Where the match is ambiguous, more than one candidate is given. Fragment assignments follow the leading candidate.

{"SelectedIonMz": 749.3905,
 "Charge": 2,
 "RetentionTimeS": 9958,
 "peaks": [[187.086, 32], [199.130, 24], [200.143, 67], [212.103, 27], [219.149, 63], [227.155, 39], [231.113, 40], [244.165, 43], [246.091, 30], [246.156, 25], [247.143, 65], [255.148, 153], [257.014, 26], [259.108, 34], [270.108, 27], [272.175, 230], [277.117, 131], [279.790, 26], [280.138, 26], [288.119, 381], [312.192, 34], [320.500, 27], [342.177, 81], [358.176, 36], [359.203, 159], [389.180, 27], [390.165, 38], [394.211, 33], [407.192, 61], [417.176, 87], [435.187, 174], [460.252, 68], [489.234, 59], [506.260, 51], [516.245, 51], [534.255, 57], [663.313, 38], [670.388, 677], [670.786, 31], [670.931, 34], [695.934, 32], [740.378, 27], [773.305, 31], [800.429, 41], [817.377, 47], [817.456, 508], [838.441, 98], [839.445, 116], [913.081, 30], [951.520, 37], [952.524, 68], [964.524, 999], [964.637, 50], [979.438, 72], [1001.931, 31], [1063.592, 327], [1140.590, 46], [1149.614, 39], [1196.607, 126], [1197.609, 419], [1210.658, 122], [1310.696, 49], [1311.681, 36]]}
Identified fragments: 359.203 [y3] | 460.252 [y4] | 670.388 [y6] | 817.456 [y7] | 964.524 [y8] | 1063.592 [y9] | 1210.658 [y10] | 288.119 [b3] | 435.187 [b4] | 534.255 [b5] | 342.177 [y3-NH3] | 800.429 [y7-NH3] | 270.108 [b3-H2O] | 417.176 [b4-H2O] | 516.245 [b5-H2O] | 663.313 [b6-H2O] | 407.192 [a4] | 506.260 [a5] | 740.378 [p-H2O^2] | 219.149 [internal FV-CO] | 247.143 [internal FV] | 259.108 [internal EF-H2O] | 277.117 [internal EF] | 312.192 [internal PLT] | 394.211 [internal FVF]
Best match: SAEFVFFPLTPSR
ID confidence: 99%
Error: +0.1 ppm
Matched intensity: 65%
Bond coverage: 7 of 12
Organism: Chlorobaculum tepidum
Order not shown by the fragments: S1-E3, P8-L9, P11-R13

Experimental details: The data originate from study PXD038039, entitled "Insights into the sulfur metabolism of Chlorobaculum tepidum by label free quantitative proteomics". Sample origin: Chlorobaculum tepidum TLS. The sample: material: whole cell lysate; time: 40 hours post incubation. Enzyme: trypsin. Fragmentation mode: HCD.